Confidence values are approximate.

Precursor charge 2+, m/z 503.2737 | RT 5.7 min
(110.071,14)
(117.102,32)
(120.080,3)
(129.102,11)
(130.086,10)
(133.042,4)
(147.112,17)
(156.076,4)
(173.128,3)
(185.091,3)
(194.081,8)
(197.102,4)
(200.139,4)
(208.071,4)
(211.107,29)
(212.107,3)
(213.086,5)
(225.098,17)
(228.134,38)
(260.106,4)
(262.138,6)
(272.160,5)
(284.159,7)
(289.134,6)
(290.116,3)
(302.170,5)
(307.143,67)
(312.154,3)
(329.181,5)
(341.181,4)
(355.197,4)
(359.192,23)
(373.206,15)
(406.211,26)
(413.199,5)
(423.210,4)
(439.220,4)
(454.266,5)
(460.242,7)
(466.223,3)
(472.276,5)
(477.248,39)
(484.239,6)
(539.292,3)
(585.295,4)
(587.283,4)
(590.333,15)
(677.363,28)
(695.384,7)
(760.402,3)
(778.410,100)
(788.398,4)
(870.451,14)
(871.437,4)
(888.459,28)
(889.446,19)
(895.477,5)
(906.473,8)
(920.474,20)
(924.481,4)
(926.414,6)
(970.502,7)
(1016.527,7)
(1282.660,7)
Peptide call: VQTSIAVC[Carbamidomethyl]K
Conf.: almost certain
PTMs: carbamidomethylation on C8
Formula: C42H76N12O14S
Fragment matches:
mz,ion
129.102,y1-H2O
130.086,y1-NH3
133.042,immonium C(cam)
147.112,y1
200.139,a2
211.107,b2-NH3
228.134,b2
260.106,VC[Carbamidomethyl] internal
272.160,SIA internal
284.159,TSI-H2O internal
289.134,y2-H2O
290.116,y2-NH3
302.170,TSI internal
307.143,y2
312.154,b3-NH3
329.181,b3
373.206,TSIA internal
406.211,y3
477.248,y4
590.333,y5
677.363,y6
760.402,y7-H2O
778.410,y7
888.459,y8-H2O
889.446,y8-NH3
906.473,y8

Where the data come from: Proteolysis: trypsin. Data acquired on Orbitrap Fusion Lumos.